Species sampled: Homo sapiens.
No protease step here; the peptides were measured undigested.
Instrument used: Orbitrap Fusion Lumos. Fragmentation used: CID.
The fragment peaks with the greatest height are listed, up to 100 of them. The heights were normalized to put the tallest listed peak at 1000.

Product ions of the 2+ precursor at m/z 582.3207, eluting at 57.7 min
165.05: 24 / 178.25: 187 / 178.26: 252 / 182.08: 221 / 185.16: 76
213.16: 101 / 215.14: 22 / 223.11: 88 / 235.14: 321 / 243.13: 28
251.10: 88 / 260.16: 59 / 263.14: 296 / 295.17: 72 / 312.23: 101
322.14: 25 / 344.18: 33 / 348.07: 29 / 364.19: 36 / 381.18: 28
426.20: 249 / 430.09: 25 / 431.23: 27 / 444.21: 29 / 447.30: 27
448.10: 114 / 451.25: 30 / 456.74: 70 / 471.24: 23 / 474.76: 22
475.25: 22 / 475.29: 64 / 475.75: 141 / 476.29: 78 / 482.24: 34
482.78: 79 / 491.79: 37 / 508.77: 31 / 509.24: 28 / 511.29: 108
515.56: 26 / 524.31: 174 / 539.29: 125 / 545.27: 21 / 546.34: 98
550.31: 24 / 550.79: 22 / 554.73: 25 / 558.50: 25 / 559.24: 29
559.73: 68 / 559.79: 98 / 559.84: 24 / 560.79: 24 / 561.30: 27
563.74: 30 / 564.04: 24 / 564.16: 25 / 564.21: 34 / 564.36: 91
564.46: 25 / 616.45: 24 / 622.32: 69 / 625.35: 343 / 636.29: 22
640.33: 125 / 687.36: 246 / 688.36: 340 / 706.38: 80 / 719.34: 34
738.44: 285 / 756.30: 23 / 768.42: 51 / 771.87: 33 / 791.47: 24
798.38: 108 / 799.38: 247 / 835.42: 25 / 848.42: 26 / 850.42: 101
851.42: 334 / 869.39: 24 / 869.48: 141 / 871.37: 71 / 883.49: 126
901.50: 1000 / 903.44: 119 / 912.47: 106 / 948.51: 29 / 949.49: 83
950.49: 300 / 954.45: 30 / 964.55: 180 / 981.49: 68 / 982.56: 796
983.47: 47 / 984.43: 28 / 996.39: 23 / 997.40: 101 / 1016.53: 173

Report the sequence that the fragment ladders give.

Precursor m/z = 582.3207, charge = 2+, neutral mass = 1162.627 Da.

y series, C-terminal residue first, counted from water plus a proton (19.018):
y1 182.08: +163.06 = Y
y2 295.17: +113.09 = L/I
y4 524.31: +229.14 = a gap that could be K + T
y5 625.35: +101.04 = T
y6 738.44: +113.09 = L/I
y7 901.50: +163.06 = Y
Between the last y ion and the whole peptide (MH+): 262.13 = a gap that could be V + Y

Reading from the N-terminal end, the b series starts at a proton (1.007):
b2 263.14: +262.13 = a gap that could be V + Y
b3 426.20: +163.06 = Y
b4 539.29: +113.09 = L/I
b5 640.33: +101.04 = T
b6 768.42: +128.09 = K
b7 869.48: +101.06 = T
b8 982.56: +113.08 = L/I
(MH+ - H2O) less the final b ion: 163.06 = Y

Combined: [262.13]YLTKTLY. These steps give only the mass of each gap. I and L are not distinguished.

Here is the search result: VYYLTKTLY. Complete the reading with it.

262.13: VY, 262.132 by calculation
Total: 1162.627 Da calculated, 1162.627 Da from the precursor.

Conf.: firm, 99%
Labelled peaks: 182.08 = y1, 215.14 = internal-LT, 235.14 = a2, 263.14 = b2, 295.17 = y2, 426.20 = b3, 451.25 = y7++, 482.78 = b8-H2O++, 491.79 = b8++, 511.29 = a4, 524.31 = y4, 539.29 = b4, 622.32 = b5-H2O, 625.35 = y5, 640.33 = b5, 738.44 = y6, 768.42 = b6, 869.48 = b7, 883.49 = y7-H2O, 901.50 = y7, 964.55 = b8-H2O, 982.56 = b8